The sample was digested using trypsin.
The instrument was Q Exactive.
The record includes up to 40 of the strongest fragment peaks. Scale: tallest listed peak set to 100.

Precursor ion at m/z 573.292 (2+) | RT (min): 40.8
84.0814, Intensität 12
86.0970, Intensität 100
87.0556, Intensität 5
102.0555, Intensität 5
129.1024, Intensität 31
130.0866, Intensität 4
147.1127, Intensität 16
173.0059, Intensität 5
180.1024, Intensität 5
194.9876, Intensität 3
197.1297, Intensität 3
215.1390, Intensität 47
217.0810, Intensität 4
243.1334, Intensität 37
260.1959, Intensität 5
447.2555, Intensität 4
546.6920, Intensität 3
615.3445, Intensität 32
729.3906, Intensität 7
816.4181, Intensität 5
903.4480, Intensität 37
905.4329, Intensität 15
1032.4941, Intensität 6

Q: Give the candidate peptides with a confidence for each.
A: LESSNPANSVK
Certainty: 0.99

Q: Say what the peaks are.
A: 84.0814 = K-NH3 immonium; 86.0970 = L/I immonium; 87.0556 = N immonium; 102.0555 = E immonium; 129.1024 = y1-H2O; 130.0866 = y1-NH3; 147.1127 = y1; 215.1390 = a2; 217.0810 = int. ES; 243.1334 = b2; 447.2555 = y4; 615.3445 = y6; 729.3906 = y7; 816.4181 = y8; 903.4480 = y9; 1032.4941 = y10

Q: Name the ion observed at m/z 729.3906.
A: The peak at m/z 729.3906 belongs to y7, i.e. the last 7 residues (NPANSVK), charge 1+.